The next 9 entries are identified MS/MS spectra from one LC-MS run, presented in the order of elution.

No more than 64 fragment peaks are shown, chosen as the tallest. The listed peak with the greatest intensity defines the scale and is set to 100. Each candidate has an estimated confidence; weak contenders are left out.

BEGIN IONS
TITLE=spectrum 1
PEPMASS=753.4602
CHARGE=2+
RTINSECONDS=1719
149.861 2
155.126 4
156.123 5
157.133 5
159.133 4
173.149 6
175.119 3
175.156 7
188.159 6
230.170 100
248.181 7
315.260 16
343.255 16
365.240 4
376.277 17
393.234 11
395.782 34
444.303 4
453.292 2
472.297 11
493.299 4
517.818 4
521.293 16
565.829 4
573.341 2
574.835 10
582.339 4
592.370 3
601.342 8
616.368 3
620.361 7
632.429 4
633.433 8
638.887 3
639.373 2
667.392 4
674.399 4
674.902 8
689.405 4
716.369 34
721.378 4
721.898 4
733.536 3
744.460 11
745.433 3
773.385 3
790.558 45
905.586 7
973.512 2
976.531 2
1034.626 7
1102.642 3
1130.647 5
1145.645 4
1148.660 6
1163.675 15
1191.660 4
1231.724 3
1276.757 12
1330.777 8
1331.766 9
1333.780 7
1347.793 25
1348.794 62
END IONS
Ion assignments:
376.277,y(1) +K(+229.16)
733.536,y(2) +K(+229.16)
790.558,y(3) +G
905.586,y(4) +D
453.292,y(4)^2
1034.626,y(5) +E
517.818,y(5)^2
1163.675,y(6) +E
582.339,y(6)^2
343.255,b(1) +(+229.16)-I
472.297,b(2) +E
601.342,b(3) +E
716.369,b(4) +D
773.385,b(5) +G
1130.647,b(6) +K(+229.16)
565.829,b(6)^2
315.260,a(1)
444.303,a(2)
573.341,a(3)
744.460,precursor-18^2
230.170,whole tag
Peptide: (+229.16)-IEEDGK(+229.16)K(+229.16)
Est. probability: 99%
Error: -0.7 ppm
Explained intensity: 49%
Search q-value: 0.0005
Order not fixed by the main ion series: none

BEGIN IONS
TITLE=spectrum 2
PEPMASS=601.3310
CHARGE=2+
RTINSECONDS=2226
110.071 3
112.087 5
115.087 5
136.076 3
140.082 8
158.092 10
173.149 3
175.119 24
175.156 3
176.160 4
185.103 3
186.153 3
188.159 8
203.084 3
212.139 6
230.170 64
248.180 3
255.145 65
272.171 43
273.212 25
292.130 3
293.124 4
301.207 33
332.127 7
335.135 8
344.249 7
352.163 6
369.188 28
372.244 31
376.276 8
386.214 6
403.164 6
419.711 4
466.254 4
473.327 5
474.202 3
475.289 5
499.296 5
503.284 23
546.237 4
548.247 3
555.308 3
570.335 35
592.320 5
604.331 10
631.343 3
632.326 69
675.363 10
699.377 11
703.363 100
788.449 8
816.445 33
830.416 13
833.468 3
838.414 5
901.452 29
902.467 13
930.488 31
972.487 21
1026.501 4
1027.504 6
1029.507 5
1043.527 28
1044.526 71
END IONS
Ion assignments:
175.119,y(1) +R
272.171,y(2) +P
386.214,y(3) +N
499.296,y(4) +I
570.335,y(5) +A
699.377,y(6) +E
830.416,y(7) +M
901.452,y(8) +A
301.207,b(1) +(+229.16)-A
372.244,b(2) +A
503.284,b(3) +M
632.326,b(4) +E
703.363,b(5) +A
816.445,b(6) +I
930.488,b(7) +N
158.092,y(1)-17
255.145,y(2)-17
369.188,y(3)-17
273.212,a(1)
344.249,a(2)
475.289,a(3)
604.331,a(4)
788.449,a(6)
592.320,precursor-18^2
203.084,internal AM
332.127,internal AME
403.164,internal AMEA
112.087,imm(R-17)
230.170,whole tag
Peptide: (+229.16)-AAMEAINPR
Est. probability: 99%
Error: -1.1 ppm
Explained intensity: 73%
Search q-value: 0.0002
Order not fixed by the main ion series: none

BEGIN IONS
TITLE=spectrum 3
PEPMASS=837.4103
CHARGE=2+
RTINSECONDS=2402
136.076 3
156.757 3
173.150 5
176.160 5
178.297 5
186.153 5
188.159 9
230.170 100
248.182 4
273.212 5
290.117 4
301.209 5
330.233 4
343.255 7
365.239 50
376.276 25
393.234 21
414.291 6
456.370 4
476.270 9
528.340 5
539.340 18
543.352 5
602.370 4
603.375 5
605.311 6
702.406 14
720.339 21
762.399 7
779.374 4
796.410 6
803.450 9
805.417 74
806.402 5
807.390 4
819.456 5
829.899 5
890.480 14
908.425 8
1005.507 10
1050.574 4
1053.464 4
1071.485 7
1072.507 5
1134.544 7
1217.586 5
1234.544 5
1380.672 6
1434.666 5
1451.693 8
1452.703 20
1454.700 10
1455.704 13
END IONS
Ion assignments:
376.276,y(1) +K(+229.16)
539.340,y(2) +Y
702.406,y(3) +Y
803.450,y(4) +T
890.480,y(5) +S
1005.507,y(6) +D
1134.544,y(7) +E
393.234,b(1) +(+229.16)-Y
1217.586,y(8)-64
476.270,b(2)-64
605.311,b(3)-64
720.339,b(4)-64
908.425,b(6)-64
1071.485,b(7)-64
1234.544,b(8)-64
365.239,a(1)
805.417,precursor-64^2
136.076,imm(Y)
230.170,whole tag
Peptide: (+229.16)-YM(+15.99)EDSTYYK(+229.16)
Est. probability: 99%
Error: +0.0 ppm
Explained intensity: 67%
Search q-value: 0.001
Order not fixed by the main ion series: none

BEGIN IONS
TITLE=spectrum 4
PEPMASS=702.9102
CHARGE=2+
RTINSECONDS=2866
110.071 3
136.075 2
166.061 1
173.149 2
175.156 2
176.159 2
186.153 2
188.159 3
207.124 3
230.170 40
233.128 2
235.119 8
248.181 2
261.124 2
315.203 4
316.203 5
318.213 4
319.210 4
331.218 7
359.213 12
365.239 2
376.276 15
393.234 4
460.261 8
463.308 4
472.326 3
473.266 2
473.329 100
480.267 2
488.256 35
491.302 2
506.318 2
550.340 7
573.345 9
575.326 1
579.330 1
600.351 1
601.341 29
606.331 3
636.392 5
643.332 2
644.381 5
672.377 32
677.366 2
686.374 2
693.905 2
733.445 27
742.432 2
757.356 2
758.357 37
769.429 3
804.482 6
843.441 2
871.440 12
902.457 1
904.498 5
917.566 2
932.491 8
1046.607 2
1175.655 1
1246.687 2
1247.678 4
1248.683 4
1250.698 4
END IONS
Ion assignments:
376.276,y(1) +K(+229.16)
473.329,y(2) +P
636.392,y(3) +Y
733.445,y(4) +P
804.482,y(5) +A
917.566,y(6) +L
1046.607,y(7) +E
359.213,b(1) +(+229.16)-E
488.256,b(2) +E
601.341,b(3) +L
672.377,b(4) +A
769.429,b(5) +P
932.491,b(6) +Y
331.218,a(1)
460.261,a(2)
573.345,a(3)
644.381,a(4)
904.498,a(6)
693.905,precursor-18^2
233.128,internal PY-28
261.124,internal PY
136.075,imm(Y)
230.170,whole tag
Peptide: (+229.16)-EELAPYPK(+229.16)
Est. probability: 99%
Error: -0.5 ppm
Explained intensity: 70%
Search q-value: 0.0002
Order not fixed by the main ion series: none

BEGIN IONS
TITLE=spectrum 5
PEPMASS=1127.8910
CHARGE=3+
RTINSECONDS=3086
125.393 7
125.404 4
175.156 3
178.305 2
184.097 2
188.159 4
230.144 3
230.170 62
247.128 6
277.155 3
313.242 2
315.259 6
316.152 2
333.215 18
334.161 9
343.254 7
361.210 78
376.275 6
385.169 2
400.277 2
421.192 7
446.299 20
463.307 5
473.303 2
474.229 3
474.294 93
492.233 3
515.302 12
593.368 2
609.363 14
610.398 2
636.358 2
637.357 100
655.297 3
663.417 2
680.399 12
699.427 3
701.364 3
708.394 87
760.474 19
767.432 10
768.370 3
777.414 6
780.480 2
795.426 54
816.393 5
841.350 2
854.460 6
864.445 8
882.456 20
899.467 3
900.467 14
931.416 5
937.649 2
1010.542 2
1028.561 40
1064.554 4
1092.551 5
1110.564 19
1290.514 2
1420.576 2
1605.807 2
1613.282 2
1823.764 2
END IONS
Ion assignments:
376.275,y(1) +K(+229.16)
463.307,y(2) +S
663.417,y(4) +SL
760.474,y(5) +P
780.480,y(10)^2
343.254,b(1) +(+229.16)-I
400.277,b(2) +G
515.302,b(3) +D
701.364,b(5) +GE
816.393,b(6) +D
931.416,b(7) +D
315.259,a(1)
230.170,whole tag
Peptide: (+229.16)-IGDGEDDETEEC(+57.02)AGDVNQTK(+229.16)PSLSK(+229.16)
Est. probability: 90%
Error: +0.4 ppm
Explained intensity: 16%
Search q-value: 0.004
Order not fixed by the main ion series: G4-E5, E8-D15, V16-K20, S22-L23

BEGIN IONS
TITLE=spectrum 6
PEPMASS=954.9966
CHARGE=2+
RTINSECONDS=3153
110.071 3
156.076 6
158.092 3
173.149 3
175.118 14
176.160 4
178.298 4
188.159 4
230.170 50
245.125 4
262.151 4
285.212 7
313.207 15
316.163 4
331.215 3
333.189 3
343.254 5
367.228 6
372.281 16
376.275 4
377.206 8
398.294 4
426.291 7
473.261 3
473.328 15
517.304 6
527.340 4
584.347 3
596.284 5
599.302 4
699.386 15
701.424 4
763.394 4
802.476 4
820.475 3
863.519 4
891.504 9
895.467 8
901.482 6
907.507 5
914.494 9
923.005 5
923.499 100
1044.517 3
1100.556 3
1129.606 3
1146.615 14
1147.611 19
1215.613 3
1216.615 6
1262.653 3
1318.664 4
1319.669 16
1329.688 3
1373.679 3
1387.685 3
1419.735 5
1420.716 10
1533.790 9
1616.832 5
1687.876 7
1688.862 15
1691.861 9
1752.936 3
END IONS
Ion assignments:
175.118,y(1) +R
262.151,y(2) +S
333.189,y(3) +A
517.304,y(5) +AI
701.424,y(7) +AI
802.476,y(8) +T
1146.615,y(11) +SQE
1318.664,y(13) +GD
1419.735,y(14) +T
377.206,b(1) +(+229.16)-M(+15.99)
763.394,b(5)
158.092,y(1)-17
245.125,y(2)-17
316.163,y(3)-17
914.494,y(9)-17
1129.606,y(11)-17
426.291,b(2)-64
527.340,b(3)-64
699.386,b(5)-64
1215.613,b(10)-64
923.005,precursor-64^2
230.170,whole tag
1147.611,y(11) M+1
Peptide: (+229.16)-M(+15.99)ITGDSQETAIAIASR
Est. probability: 99%
Error: -2.0 ppm
Explained intensity: 36%
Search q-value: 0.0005
Order not fixed by the main ion series: G4-D5, S6-E8, A10-I11, A12-I13

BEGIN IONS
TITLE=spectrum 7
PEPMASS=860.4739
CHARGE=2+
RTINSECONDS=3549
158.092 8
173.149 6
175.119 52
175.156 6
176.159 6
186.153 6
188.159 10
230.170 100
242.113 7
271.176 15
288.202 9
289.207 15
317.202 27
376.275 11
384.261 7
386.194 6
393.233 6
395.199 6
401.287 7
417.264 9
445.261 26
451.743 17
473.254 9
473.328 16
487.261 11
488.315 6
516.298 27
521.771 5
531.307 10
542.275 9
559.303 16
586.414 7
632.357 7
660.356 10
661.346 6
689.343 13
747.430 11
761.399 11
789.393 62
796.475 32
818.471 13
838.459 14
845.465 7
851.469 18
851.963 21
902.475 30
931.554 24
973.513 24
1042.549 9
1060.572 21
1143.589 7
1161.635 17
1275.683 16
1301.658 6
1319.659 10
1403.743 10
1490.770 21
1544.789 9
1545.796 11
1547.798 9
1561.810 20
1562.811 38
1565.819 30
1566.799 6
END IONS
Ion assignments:
175.119,y(1) +R
288.202,y(2) +L
401.287,y(3) +L
488.315,y(4) +S
747.430,y(7) +STA
818.471,y(8) +A
931.554,y(9) +L
1161.635,y(11) +TE
1275.683,y(12) +N
1403.743,y(13) +Q
317.202,b(1) +(+229.16)-S
445.261,b(2) +Q
559.303,b(3) +N
660.356,b(4) +T
789.393,b(5) +E
902.475,b(6) +L
973.513,b(7) +A
1319.659,b(11)
158.092,y(1)-17
271.176,y(2)-17
384.261,y(3)-17
542.275,b(3)-17
1143.589,b(9)-18
1301.658,b(11)-18
289.207,a(1)
417.264,a(2)
531.307,a(3)
632.357,a(4)
761.399,a(5)
851.469,precursor-18^2
851.963,precursor-17^2
230.170,whole tag
Peptide: (+229.16)-SQNTELASTASLLR
Est. probability: 99%
Error: -1.9 ppm
Explained intensity: 60%
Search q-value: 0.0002
Order not fixed by the main ion series: S8-A10

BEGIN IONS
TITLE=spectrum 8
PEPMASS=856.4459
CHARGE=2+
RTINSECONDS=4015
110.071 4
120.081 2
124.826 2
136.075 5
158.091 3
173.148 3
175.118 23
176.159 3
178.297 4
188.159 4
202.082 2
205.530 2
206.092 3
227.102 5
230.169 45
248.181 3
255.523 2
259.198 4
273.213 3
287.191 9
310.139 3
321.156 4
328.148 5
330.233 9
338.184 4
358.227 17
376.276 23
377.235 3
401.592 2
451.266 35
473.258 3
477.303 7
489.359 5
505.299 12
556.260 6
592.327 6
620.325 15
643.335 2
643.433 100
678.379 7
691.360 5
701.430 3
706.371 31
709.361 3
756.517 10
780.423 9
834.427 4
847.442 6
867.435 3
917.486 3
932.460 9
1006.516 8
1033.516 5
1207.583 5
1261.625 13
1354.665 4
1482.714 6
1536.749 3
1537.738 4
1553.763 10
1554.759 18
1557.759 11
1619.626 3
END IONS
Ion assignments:
175.118,y(1) +R
338.184,y(2) +Y
451.266,y(3) +L
780.423,y(6) +TLD
1006.516,y(8) +PE
1207.583,y(10) +SN
1354.665,y(11) +F
287.191,b(1) +(+229.16)-G
358.227,b(2) +A
505.299,b(3) +F
592.327,b(4) +S
706.371,b(5) +N
932.460,b(7) +PE
1033.516,b(8) +T
1261.625,b(10) +LD
158.091,y(1)-17
321.156,y(2)-17
259.198,a(1)
330.233,a(2)
477.303,a(3)
678.379,a(5)
847.442,precursor-18^2
310.139,internal PET-18
328.148,internal PET
556.260,internal PETLD
120.081,imm(F)
136.075,imm(Y)
230.169,whole tag
Peptide: (+229.16)-GAFSNPETLDLYR
Est. probability: 99%
Error: -0.4 ppm
Explained intensity: 51%
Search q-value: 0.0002
Order not fixed by the main ion series: P6-E7, L9-D10

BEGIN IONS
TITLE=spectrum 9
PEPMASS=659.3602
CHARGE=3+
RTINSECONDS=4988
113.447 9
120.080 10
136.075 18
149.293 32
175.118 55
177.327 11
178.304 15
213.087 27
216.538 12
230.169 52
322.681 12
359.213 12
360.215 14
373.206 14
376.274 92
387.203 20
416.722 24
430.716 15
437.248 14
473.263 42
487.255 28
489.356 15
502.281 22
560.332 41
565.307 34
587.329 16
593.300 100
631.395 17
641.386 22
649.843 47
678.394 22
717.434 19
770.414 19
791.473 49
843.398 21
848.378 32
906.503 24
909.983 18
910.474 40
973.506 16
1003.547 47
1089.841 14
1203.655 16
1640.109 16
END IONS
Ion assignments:
175.118,y(1) +R
437.248,y(3) +YV
565.307,y(4) +Q
678.394,y(5) +L
791.473,y(6) +L
906.503,y(7) +D
1003.547,y(8) +P
502.281,y(8)^2
1203.655,y(10) +SL
359.213,b(1) +(+229.16)-E
322.681,b(3)^2 +RE
387.203,b(4)^2 +E
430.716,b(5)^2 +S
973.506,b(6) +L
487.255,b(6)^2
593.300,b(8)^2 +PD
649.843,b(9)^2 +L
770.414,b(11)^2 +LQ
843.398,b(5)-17
213.087,internal PD
136.075,imm(Y)
230.169,whole tag
Peptide: (+229.16)-EREESLPDLLQYVR
Est. probability: 99%
Error: +0.5 ppm
Explained intensity: 56%
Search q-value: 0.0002
Order not fixed by the main ion series: R2-E3, Y12-V13

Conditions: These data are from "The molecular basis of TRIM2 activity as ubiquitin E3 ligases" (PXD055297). The study covers Homo sapiens and Mus musculus. Recorded for this sample: method: TMT isobaric labelling, high pH reversed-phase fractionation, nanoLC-MS/MS DDA; fraction: fraction 10. Proteins were proteolysed with trypsin. Fragment ions were generated by HCD.